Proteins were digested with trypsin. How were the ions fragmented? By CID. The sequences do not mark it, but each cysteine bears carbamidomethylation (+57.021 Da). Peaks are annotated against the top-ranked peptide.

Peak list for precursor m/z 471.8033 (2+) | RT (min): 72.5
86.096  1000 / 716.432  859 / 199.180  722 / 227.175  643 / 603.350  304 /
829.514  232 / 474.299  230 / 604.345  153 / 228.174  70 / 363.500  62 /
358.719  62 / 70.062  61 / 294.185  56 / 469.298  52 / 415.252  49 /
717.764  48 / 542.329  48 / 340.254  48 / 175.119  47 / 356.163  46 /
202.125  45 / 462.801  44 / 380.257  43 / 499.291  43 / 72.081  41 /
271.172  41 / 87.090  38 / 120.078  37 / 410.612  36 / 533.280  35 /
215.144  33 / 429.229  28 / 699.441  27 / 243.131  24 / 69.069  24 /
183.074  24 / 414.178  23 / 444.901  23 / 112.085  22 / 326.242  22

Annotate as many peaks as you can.
72.081 = Imm-V | 86.096 = Imm-L/I | 112.085 = Imm-R-NH3 | 175.119 = y1 | 199.180 = a2 | 227.175 = b2 | 243.131 = internal LE | 271.172 = y2-NH3 | 340.254 = b3 | 358.719 = y6 2+ | 462.801 = parent-H2O 2+ | 469.298 = b4 | 474.299 = y4 | 603.350 = y5 | 716.432 = y6 | 829.514 = y7

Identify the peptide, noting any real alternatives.
  ILLESVLR, secure, 99%